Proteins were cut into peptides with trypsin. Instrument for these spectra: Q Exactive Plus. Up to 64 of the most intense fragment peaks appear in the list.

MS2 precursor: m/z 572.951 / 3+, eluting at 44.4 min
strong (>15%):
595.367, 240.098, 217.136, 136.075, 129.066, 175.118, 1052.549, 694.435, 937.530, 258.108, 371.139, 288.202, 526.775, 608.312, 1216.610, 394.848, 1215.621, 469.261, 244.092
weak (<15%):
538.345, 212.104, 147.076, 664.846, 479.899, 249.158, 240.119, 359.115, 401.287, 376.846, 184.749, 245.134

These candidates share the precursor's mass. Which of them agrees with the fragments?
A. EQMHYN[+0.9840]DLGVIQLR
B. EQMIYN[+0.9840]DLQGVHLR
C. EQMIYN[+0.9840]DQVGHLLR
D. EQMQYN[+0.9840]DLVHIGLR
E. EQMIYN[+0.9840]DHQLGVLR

C, that is, EQMIYN[+0.9840]DQVGHLLR.

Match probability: 99%
Annotation: 175.118 y1, 288.202 y2, 401.287 y3, 538.345 y4, 595.367 y5, 694.435 y6, 937.530 y8, 469.261 y8 2+, 1052.549 y9, 526.775 y9 2+, 1215.621 y10, 608.312 y10 2+, 664.846 y11 2+, 258.108 b2, 240.098 b2-H2O, 371.139 b3-H2O, 217.136 MI-CO internal, 244.092 DQ internal, 245.134 MI internal, 136.075 imm Y